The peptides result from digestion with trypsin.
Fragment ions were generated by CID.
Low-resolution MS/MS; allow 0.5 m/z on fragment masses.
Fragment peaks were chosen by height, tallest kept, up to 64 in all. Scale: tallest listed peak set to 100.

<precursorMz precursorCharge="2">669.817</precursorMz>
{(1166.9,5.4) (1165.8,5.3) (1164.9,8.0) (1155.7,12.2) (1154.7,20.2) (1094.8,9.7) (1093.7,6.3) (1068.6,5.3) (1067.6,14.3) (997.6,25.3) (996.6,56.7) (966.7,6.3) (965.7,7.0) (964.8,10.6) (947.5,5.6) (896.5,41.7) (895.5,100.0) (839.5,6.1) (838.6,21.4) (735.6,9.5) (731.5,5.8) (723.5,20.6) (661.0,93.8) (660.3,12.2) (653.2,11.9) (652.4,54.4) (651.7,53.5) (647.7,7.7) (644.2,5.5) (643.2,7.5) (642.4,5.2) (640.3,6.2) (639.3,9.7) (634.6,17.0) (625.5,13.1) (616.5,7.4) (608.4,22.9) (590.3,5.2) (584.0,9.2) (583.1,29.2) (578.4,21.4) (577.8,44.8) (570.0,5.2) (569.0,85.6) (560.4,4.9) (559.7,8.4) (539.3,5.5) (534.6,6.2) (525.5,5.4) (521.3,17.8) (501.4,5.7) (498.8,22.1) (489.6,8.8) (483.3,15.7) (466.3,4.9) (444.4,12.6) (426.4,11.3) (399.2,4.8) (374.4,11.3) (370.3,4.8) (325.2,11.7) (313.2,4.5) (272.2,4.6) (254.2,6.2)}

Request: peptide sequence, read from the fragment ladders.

From precursor m/z 669.817 and charge 2+, the neutral mass comes to 1337.619 Da.

Here is the y series, read from the C-terminus and starting from water plus a proton (19.018):
y(n) 374.4: +355.4 = an unresolved gap
y(n) 521.3: +146.9 = F
y(n) 608.4: +87.1 = S
y(n) 723.5: +115.1 = D
y(n) 838.6: +115.1 = D
y(n) 895.5: +56.9 = G
y(n) 996.6: +101.1 = T
y(n) 1067.6: +71.0 = A
y(n) 1154.7: +87.1 = S
From the final y ion to the full peptide (MH+): 183.9 = a gap that may be A + L/I, or P + S (this step gives no order)

Reading from the N-terminal end, the b series starts at a proton (1.007):
b(n) 272.2: +271.2 = a gap that may be D + R (this step gives no order)
b(n) 444.4: +172.2 = a gap that may be A + T, or D + G (this step gives no order)
b(n) 501.4: +57.0 = G
b(n) 616.5: +115.1 = D
b(n) 731.5: +115.0 = D

These singly charged ions give only part of the sequence: [183.9 Da]SATGDDSF[355.4 Da].

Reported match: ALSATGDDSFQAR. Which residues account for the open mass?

183.9 = AL (calculated 184.121)
355.4 = QAR (calculated 355.197)
The whole peptide comes to 1337.621 Da, against 1337.619 measured.

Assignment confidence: very high
Fragment ions:
y3 374.4
y4 521.3
y5 608.4
y6 723.5
y7 838.6
y8 895.5
y9 996.6
y9++ 498.8
y10 1067.6
y10++ 534.6
y11 1154.7
y11++ 577.8
y12++ 634.6
b3 272.2
b5 444.4
b6 501.4
b7 616.5
b8 731.5
y11-H2O++ 569.0
y12-H2O++ 625.5
b3-H2O 254.2
b4-H2O 325.2
b5-H2O 426.4
b6-H2O 483.3
b10-H2O 947.5
precursor-H2O++ 661.0
y7 isotope 839.5
y8 isotope 896.5
y9 isotope 997.6
y10 isotope 1068.6
y11 isotope 1155.7